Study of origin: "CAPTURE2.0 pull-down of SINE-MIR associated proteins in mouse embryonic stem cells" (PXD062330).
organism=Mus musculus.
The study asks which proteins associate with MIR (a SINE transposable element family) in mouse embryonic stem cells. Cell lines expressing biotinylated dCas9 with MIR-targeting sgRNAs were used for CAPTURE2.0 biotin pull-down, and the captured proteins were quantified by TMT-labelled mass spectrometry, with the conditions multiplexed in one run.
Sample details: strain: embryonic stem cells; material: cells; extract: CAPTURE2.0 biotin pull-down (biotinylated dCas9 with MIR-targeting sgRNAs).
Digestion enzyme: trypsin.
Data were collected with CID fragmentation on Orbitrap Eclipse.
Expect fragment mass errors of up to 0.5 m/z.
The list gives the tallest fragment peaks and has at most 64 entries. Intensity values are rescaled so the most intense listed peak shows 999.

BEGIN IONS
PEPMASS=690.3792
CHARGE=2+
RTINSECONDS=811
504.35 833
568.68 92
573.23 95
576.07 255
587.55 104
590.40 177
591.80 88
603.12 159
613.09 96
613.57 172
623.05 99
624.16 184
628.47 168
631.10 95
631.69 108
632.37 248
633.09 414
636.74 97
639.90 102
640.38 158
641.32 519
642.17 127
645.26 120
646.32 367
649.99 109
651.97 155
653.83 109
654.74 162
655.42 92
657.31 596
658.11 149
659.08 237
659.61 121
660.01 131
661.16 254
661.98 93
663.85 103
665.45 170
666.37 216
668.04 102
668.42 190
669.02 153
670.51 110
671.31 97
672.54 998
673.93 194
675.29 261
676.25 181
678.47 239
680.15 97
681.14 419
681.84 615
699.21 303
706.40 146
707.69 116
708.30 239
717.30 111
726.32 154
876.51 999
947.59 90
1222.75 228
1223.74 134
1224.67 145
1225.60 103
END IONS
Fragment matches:
504.35,y(2)
706.40,y(4)
876.51,b(7)
657.31,b(5)-NH3
681.84,precursor-H2O 2+
Potential peptides:
  [TMT6plex]-TAGQSSDQK[TMT6plex] - likely, 80%